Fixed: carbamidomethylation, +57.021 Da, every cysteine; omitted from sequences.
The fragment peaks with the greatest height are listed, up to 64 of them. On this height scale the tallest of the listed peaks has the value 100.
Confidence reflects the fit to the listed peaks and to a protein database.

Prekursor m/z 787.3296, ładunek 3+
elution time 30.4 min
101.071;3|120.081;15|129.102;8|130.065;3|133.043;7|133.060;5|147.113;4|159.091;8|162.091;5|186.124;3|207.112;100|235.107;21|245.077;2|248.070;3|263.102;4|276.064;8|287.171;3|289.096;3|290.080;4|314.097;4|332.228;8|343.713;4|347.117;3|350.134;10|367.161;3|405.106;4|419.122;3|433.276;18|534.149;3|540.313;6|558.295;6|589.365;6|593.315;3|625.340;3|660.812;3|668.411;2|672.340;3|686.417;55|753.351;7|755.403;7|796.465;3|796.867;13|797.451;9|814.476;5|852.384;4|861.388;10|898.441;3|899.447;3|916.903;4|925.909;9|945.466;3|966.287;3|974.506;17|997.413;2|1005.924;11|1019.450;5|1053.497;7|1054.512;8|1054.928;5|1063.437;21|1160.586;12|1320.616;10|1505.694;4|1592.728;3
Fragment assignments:
y1: 147.113
y3: 332.228
y4: 433.276
y6: 589.365
y7: 686.417
y7²⁺: 343.713
y8: 814.476
y9: 974.506
y10: 1160.586
y11: 1320.616
y11²⁺: 660.812
y13: 1505.694
y13²⁺: 753.351
y14: 1592.728
y14²⁺: 796.867
y15²⁺: 861.388
y16²⁺: 925.909
y17²⁺: 1005.924
y18²⁺: 1063.437
b2: 235.107
b3: 350.134
y1-H2O: 129.102
y7-H2O: 668.411
y8-H2O: 796.465
y8-NH3: 797.451
y15-H2O²⁺: 852.384
y16-H2O²⁺: 916.903
y17-NH3²⁺: 997.413
y18-NH3²⁺: 1054.928
a2: 207.112
internal GK: 186.124
internal DC-CO: 248.070
internal FD: 263.102
internal DC: 276.064
internal TGK: 287.171
internal QC: 289.096
internal CE: 290.080
internal CW: 347.117
internal DCE: 405.106
internal CEE: 419.122
internal DCEE: 534.149
internal PGVTGK: 540.313
immonium Q: 101.071
immonium F: 120.081
immonium C(cam): 133.043
immonium W: 159.091
First choice: SFDCEESGQCWCQPGVTGKK
Probability correct: 0.99
Close rivals: none
Explained intensity: 86%
From protein: Laminin subunit alpha-2 (LAMA2, P24043)
Residues: 976-995
Organism: Homo sapiens
Precursor neutral mass: 2358.967 Da

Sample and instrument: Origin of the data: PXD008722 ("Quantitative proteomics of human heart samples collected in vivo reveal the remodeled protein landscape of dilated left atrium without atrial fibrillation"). Sample organism: Homo sapiens. The proteins were cleaved with trypsin. Fragmentation was carried out by HCD, with Q Exactive as the instrument.